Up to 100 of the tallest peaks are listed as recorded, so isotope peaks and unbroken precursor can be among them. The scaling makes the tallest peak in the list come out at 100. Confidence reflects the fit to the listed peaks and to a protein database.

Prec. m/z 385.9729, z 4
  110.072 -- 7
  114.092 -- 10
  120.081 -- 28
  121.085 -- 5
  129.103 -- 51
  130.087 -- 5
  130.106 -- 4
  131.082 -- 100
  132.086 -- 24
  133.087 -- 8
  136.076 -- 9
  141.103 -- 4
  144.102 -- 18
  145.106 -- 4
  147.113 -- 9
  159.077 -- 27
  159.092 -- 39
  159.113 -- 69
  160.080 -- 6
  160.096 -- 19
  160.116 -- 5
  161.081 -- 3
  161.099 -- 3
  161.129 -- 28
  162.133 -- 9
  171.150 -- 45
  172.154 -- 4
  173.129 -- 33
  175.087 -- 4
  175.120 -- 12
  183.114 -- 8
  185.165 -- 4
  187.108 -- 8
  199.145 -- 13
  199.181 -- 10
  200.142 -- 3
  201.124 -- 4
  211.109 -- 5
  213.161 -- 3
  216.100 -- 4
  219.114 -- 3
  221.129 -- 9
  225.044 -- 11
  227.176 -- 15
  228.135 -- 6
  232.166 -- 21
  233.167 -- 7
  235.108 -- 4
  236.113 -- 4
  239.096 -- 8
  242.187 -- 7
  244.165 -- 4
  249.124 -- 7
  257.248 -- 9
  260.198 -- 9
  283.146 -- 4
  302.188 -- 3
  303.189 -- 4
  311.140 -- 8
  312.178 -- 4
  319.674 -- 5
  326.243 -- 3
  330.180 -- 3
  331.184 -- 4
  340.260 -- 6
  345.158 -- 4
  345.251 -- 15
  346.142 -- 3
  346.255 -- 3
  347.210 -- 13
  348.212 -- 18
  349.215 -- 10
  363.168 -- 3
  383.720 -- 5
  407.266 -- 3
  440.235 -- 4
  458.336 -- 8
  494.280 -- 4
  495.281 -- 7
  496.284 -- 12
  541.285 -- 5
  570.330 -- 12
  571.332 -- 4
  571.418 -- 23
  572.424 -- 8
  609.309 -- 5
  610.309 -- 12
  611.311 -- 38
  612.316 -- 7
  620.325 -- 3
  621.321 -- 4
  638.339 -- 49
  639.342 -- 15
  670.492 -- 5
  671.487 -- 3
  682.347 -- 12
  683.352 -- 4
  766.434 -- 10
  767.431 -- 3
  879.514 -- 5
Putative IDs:
1. SVLNTFIKPTGAHR 0.99
Calculated mass: 1539.8522 Da
Precursor mass error: +6.7 ppm
Share of listed intensity explained: 21%
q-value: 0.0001
Measured neutral mass: 1539.862 Da
Matched peaks:
| m/z | ion |
|---|---|
| 110.072 | H immonium |
| 120.081 | F immonium |
| 121.085 | F immonium 13C |
| 159.113 | a2 |
| 160.116 | a2 13C |
| 175.120 | y1 |
| 187.108 | b2 |
| 312.178 | y2 |
| 319.674 | y6²⁺ |
| 345.158 | int. NTF-H2O |
| 363.168 | int. NTF |
| 383.720 | y7²⁺ |
| 440.235 | y4 |
| 541.285 | y5 |
| 620.325 | y6-H2O |
| 638.339 | y6 |
| 639.342 | y6 13C |
| 766.434 | y7 |
| 767.431 | y7 13C |
| 879.514 | y8 |

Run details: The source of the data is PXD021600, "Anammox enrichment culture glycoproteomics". Species listed for the study: Candidatus Kuenenia stuttgartensis and Candidatus Brocadia sapporoensis. Sample conditions: material: enrichment culture biomass. Protein digestion was performed with trypsin. Note that the data were acquired on Q Exactive with HCD fragmentation.